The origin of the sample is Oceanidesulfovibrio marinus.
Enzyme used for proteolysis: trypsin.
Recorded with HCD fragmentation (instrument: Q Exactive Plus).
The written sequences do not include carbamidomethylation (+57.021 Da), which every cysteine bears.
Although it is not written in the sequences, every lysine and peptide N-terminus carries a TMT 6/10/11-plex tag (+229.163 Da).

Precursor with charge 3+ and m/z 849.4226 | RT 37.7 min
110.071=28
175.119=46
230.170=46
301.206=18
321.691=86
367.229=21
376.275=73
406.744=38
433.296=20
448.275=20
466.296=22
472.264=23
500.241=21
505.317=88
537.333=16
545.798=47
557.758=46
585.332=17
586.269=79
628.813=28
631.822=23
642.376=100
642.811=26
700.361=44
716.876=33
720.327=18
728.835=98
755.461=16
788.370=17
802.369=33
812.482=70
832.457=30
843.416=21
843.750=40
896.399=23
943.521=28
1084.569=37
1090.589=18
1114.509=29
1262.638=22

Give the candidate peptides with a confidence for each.
* AFHDGNQDGLGDFMGLHEK (0.99)

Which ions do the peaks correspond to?
110.071: imm(H)
230.170: whole tag
301.206: b1
321.691: y3++
376.275: y1
406.744: y5++
448.275: b2
472.264: y6++
500.241: b7++
505.317: y2
545.798: y7++
557.758: b8++
585.332: b3
586.269: b9++
631.822: y9++
642.376: y3
642.811: b10++
700.361: b4
716.876: y11++
720.327: b12-NH3++
728.835: b12++
755.461: y4
802.369: b13++
812.482: y5
843.416: prec-H2O+++
843.750: prec-NH3+++
896.399: b15++
943.521: y6
1090.589: y7
1114.509: b8
1262.638: y9

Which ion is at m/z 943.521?
m/z 943.521 represents y6, namely the last 6 residues (MGLHEK), charge 1+.

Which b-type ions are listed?
b1, b2, b3, b4, b7, b8, b9, b10, b12, b13 and b15.

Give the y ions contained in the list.
y1, y2, y3, y4, y5, y6, y7, y9 and y11.

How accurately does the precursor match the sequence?
Using the theoretical m/z of 849.4215, one obtains an error of +1.3 ppm.